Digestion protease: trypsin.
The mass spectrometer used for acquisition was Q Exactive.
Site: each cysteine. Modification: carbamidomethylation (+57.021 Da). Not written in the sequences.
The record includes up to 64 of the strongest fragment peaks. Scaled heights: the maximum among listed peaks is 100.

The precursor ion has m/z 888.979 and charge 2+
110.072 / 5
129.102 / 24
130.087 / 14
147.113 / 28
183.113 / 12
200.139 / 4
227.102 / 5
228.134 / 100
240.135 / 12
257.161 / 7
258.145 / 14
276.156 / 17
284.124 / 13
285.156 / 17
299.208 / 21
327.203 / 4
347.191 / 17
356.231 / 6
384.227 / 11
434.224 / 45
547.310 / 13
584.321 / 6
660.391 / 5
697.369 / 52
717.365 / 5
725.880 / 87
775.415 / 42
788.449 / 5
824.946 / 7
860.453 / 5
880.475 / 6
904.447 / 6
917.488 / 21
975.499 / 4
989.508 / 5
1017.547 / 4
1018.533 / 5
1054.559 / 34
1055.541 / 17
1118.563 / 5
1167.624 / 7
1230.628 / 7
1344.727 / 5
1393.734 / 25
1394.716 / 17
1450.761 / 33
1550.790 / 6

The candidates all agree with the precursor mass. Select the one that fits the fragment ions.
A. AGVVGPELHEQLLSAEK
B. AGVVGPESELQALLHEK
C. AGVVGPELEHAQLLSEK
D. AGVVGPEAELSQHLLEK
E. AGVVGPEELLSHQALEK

AGVVGPELHEQLLSAEK, choice A.

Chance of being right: 99%
Assignments: 110.072 = H immonium | 129.102 = y(1)-H2O | 130.087 = y(1)-NH3 | 147.113 = y(1) | 200.139 = a(3) | 227.102 = int(PE) | 228.134 = b(3) | 258.145 = y(2)-H2O | 276.156 = y(2) | 284.124 = int(GPE) | 299.208 = a(4) | 327.203 = b(4) | 347.191 = y(3) | 356.231 = a(5) | 384.227 = b(5) | 434.224 = y(4) | 547.310 = y(5) | 584.321 = y(10)++ | 660.391 = y(6) | 697.369 = y(12)++ | 717.365 = y(13)-NH3++ | 725.880 = y(13)++ | 775.415 = y(14)++ | 788.449 = y(7) | 824.946 = y(15)++ | 860.453 = b(9) | 880.475 = prec-NH3++ | 917.488 = y(8) | 989.508 = b(10) | 1054.559 = y(9) | 1167.624 = y(10) | 1393.734 = y(12) | 1450.761 = y(13)